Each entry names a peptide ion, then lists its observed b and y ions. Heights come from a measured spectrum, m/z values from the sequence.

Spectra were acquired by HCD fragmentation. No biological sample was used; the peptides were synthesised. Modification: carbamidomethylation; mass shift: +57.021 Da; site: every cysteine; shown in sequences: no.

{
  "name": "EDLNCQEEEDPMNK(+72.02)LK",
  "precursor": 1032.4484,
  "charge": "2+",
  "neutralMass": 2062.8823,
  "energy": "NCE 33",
  "mz_array": [802.449, 245.077, 1175.561, 1304.604, 574.356, 917.476, 1046.519, 460.313, 147.113, 1432.662, 260.197, 472.204, 358.161],
  "intensity_array": [100, 24, 21, 20, 19, 16, 16, 15, 12, 11, 10, 5, 5],
  "ion": ["y6", "b2", "y9", "y10", "y4", "y7", "y8", "y3", "y1", "y11", "y2", "b4", "b3"]
}

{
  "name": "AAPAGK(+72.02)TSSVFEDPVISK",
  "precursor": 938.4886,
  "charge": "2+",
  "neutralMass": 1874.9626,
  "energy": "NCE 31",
  "mz_array": [543.350, 368.193, 867.451, 147.113, 568.309, 934.488, 1308.668, 234.145, 240.134, 1207.620, 347.229, 311.171, 1033.556, 604.314, 756.389, 658.377, 787.420, 1565.806, 843.421, 669.357, 1636.843, 1120.589, 517.282, 1529.748, 783.406, 865.436, 715.844, 821.920, 1333.627, 754.896, 1430.680, 1729.864, 446.297],
  "intensity_array": [100, 48, 44, 43, 42, 39, 33, 31, 31, 30, 30, 13, 11, 9, 9, 9, 8, 6, 6, 6, 5, 4, 4, 4, 3, 3, 2, 2, 2, 2, 1, 1, 1],
  "ion": ["y5", "b5", "y16++", "y1", "b6", "y8", "y12", "y2", "b3", "y11", "y3", "b4", "y9", "y11++", "b8", "y6", "y7", "y14", "b9", "b7", "y15", "y10", "y9++", "b15", "y14++", "b17++", "b14++", "b16++", "b13", "y13++", "b14", "b17", "y4"]
}

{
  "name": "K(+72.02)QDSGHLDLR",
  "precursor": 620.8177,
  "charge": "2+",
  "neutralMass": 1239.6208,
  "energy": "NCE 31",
  "mz_array": [288.203, 912.453, 175.119, 797.426, 953.432, 444.209, 1040.512, 329.182, 403.230, 710.394, 725.321, 516.314, 363.164, 838.405, 477.220, 653.373, 399.217, 531.241, 1066.516, 520.760],
  "intensity_array": [100, 51, 49, 45, 36, 35, 31, 25, 14, 13, 10, 10, 8, 8, 5, 3, 3, 1, 1, 1],
  "ion": ["y2", "y8", "y1", "y7", "b8", "b3", "y9", "b2", "y3", "y6", "b6", "y4", "b6++", "b7", "b8++", "y5", "y7++", "b4", "b9", "y9++"]
}

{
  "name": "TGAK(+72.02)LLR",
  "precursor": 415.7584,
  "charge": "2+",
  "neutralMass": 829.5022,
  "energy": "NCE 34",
  "mz_array": [729.462, 601.403, 401.287, 672.440, 175.119, 159.076, 288.203, 272.160, 301.205, 543.314, 336.724, 230.114, 430.230, 365.235],
  "intensity_array": [100, 92, 88, 74, 72, 62, 37, 15, 14, 11, 8, 7, 5, 3],
  "ion": ["y6", "y4", "y3", "y5", "y1", "b2", "y2", "b5++", "y4++", "b5", "y5++", "b3", "b4", "y6++"]
}

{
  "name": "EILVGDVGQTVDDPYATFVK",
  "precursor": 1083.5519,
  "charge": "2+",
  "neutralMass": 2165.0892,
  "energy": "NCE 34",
  "mz_array": [825.451, 243.134, 356.218, 1440.701, 1255.620, 1055.504, 494.297, 1154.573, 940.477, 565.334, 1711.817, 393.250, 627.335, 1539.769, 246.181, 147.113, 455.286, 1654.796, 1383.679, 726.403, 728.398, 1810.886, 512.308, 911.483],
  "intensity_array": [100, 87, 48, 34, 25, 24, 20, 20, 18, 17, 15, 13, 9, 8, 7, 7, 6, 5, 4, 3, 3, 3, 3, 1],
  "ion": ["y7", "b2", "b3", "y13", "y11", "y9", "y4", "y10", "y8", "y5", "y16", "y3", "b6", "y14", "y2", "y1", "b4", "y15", "y12", "b7", "y6", "y17", "b5", "b9"]
}

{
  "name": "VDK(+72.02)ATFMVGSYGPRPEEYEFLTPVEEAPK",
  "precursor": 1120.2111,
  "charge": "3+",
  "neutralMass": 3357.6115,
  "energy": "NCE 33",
  "mz_array": [244.166, 415.219, 769.409, 315.203, 1198.076, 147.113, 573.288, 1247.610, 444.245, 1437.189, 1386.665, 1472.707, 486.256, 1313.131, 870.457, 1044.518, 1169.566, 1126.050, 1130.609, 865.412, 215.103, 983.541, 734.372],
  "intensity_array": [100, 66, 43, 30, 26, 22, 19, 17, 14, 14, 13, 12, 12, 11, 10, 9, 9, 5, 5, 5, 5, 5, 5],
  "ion": ["y2", "b3", "y7", "y3", "y21++", "y1", "y5", "y22++", "y4", "y25++", "y24++", "y26++", "b4", "y23++", "y8", "y18++", "y20++", "y19++", "y10", "b7", "b2", "y9", "b6"]
}

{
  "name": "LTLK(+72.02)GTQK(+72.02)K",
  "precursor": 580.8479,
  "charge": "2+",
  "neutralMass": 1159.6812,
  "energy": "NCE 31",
  "mz_array": [633.357, 215.139, 833.473, 147.113, 473.782, 946.557, 347.229, 417.240, 524.306, 475.287, 576.335, 1047.604, 528.339, 686.408, 585.361, 814.467],
  "intensity_array": [100, 64, 62, 42, 39, 25, 18, 14, 12, 12, 10, 9, 3, 1, 1, 1],
  "ion": ["y5", "b2", "y6", "y1", "y7++", "y7", "y2", "y6++", "y8++", "y3", "y4", "y8", "b4", "b6", "b5", "b7"]
}

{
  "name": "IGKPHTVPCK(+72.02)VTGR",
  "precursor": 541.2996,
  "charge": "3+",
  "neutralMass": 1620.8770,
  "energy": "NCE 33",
  "mz_array": [632.373, 432.257, 333.188, 733.436, 317.687, 634.367, 175.119, 232.140, 367.221, 171.113, 533.319, 754.904, 299.208, 267.163, 316.690, 415.748],
  "intensity_array": [100, 99, 81, 64, 43, 33, 24, 19, 16, 14, 13, 9, 6, 4, 4, 3],
  "ion": ["y5", "y4", "y3", "b7", "b6++", "b6", "y1", "y2", "b7++", "b2", "b5", "y13++", "b3", "b5++", "y5++", "b8++"]
}